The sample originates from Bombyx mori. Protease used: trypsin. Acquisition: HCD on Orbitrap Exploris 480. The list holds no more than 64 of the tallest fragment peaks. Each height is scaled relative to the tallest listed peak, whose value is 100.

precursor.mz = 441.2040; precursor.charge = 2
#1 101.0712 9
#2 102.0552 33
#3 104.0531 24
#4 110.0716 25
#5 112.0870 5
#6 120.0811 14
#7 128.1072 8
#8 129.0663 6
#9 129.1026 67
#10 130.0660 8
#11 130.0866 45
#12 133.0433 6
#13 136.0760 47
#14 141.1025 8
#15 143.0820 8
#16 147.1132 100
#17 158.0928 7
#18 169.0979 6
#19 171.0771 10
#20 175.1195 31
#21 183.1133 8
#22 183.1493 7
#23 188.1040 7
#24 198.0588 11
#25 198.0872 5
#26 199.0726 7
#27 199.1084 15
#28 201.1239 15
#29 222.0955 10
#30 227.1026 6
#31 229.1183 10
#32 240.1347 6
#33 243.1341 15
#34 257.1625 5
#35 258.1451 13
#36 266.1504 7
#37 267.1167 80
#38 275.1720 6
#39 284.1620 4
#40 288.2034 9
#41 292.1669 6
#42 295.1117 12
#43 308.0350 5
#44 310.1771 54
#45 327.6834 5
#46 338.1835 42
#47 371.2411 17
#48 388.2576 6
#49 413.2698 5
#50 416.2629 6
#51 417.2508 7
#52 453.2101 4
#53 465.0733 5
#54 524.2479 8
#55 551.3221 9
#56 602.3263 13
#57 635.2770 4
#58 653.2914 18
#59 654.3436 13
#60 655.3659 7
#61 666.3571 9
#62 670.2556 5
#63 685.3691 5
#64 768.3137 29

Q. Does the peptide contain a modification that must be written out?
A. No modifications to list.

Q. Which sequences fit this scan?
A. LDEADYR
Chance of being right: 99%

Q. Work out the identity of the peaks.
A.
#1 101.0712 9 unassigned
#2 102.0552 33 immonium E
#3 104.0531 24 unassigned
#4 110.0716 25 unassigned
#5 112.0870 5 immonium R-NH3
#6 120.0811 14 unassigned
#7 128.1072 8 unassigned
#8 129.0663 6 unassigned
#9 129.1026 67 unassigned
#10 130.0660 8 unassigned
#11 130.0866 45 unassigned
#12 133.0433 6 unassigned
#13 136.0760 47 immonium Y
#14 141.1025 8 unassigned
#15 143.0820 8 unassigned
#16 147.1132 100 unassigned
#17 158.0928 7 y1-NH3
#18 169.0979 6 unassigned
#19 171.0771 10 unassigned
#20 175.1195 31 y1
#21 183.1133 8 unassigned
#22 183.1493 7 unassigned
#23 188.1040 7 unassigned
#24 198.0588 11 unassigned
#25 198.0872 5 unassigned
#26 199.0726 7 unassigned
#27 199.1084 15 unassigned
#28 201.1239 15 a2
#29 222.0955 10 unassigned
#30 227.1026 6 unassigned
#31 229.1183 10 b2
#32 240.1347 6 unassigned
#33 243.1341 15 unassigned
#34 257.1625 5 unassigned
#35 258.1451 13 unassigned
#36 266.1504 7 unassigned
#37 267.1167 80 unassigned
#38 275.1720 6 unassigned
#39 284.1620 4 unassigned
#40 288.2034 9 unassigned
#41 292.1669 6 unassigned
#42 295.1117 12 unassigned
#43 308.0350 5 unassigned
#44 310.1771 54 unassigned
#45 327.6834 5 unassigned
#46 338.1835 42 y2
#47 371.2411 17 unassigned
#48 388.2576 6 unassigned
#49 413.2698 5 unassigned
#50 416.2629 6 unassigned
#51 417.2508 7 unassigned
#52 453.2101 4 y3
#53 465.0733 5 unassigned
#54 524.2479 8 y4
#55 551.3221 9 unassigned
#56 602.3263 13 unassigned
#57 635.2770 4 y5-H2O
#58 653.2914 18 y5
#59 654.3436 13 unassigned
#60 655.3659 7 unassigned
#61 666.3571 9 unassigned
#62 670.2556 5 unassigned
#63 685.3691 5 unassigned
#64 768.3137 29 y6

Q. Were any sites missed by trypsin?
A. Missed cleavages: none.

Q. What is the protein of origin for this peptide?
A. Uncharacterized protein (A0A8R2G871), residues 343 to 349 (other genes whose proteins hold it: 2).

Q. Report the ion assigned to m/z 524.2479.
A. You are looking at y4 at m/z 524.2479, which corresponds to the last 4 residues (ADYR), charge 1+.

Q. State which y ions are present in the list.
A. y1, y2, y3, y4, y5 and y6.